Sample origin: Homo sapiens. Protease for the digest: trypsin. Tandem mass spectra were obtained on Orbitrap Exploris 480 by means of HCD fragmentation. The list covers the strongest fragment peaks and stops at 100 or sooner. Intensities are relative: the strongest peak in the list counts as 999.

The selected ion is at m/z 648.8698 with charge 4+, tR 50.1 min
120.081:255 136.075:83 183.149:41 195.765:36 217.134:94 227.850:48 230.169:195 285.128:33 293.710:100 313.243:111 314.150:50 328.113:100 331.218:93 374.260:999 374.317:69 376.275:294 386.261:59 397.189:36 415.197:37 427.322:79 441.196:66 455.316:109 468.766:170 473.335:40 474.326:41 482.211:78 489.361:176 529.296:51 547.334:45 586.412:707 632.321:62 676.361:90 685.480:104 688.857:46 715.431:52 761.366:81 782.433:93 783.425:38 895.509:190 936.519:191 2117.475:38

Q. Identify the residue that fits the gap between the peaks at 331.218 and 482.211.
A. The residue matching the gap of 150.993 is cysteine (C) with trioxidation, residue mass 150.994.

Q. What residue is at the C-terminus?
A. The residue is lysine (K).

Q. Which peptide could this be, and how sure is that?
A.
1. (+229.16)-TC(+47.98)PK(+229.16)PDDLPFSTVVPLK(+229.16) - 90%

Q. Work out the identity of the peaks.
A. 586.41 is y3 | 376.28 is y1 | 120.08 is F immonium | 230.17 is whole tag | 936.52 is b4 | 895.51 is internal PK(+229.16)PDDL | 489.36 is y2 | 468.77 is b4^2 | 455.32 is internal PK(+229.16) | 685.48 is y4 | 328.11 is internal PDD | 293.71 is y3^2 | 331.22 is b1 | 427.32 is internal PK(+229.16)-CO | 482.21 is b2 | 441.20 is internal PDDL | 632.32 is b7^2 | 688.86 is b8^2